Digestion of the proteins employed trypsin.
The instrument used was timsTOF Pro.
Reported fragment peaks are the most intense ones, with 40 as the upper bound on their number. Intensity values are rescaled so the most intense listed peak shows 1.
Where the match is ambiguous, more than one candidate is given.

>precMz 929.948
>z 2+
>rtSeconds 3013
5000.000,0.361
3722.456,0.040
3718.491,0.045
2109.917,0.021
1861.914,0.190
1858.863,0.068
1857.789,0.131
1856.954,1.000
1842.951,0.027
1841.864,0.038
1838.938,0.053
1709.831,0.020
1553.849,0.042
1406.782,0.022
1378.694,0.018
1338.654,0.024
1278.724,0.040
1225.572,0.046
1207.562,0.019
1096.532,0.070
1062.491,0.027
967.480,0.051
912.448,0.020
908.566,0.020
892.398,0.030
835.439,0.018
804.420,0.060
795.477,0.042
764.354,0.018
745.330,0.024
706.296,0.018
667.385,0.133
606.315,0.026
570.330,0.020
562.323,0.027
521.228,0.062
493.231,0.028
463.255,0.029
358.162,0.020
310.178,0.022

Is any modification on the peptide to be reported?
No modifications to list.

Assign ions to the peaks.
b3: 358.162
y4: 463.255
a4: 493.231
b4: 521.228
y5: 562.323
y7: 804.420
b7: 892.398
y8: 967.480
y9: 1096.532
y10-H2O: 1207.562
y10: 1225.572
y11: 1338.654

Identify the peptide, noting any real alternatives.
LDEYLEEYNQVNTTK (confidence 0.99)

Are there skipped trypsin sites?
There are none.

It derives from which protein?
Uncharacterized protein (VCS650_LOCUS16761, A0A814JKQ8, Adineta steineri), residues 2630 to 2644 (not unique: other genes encoding it, 9).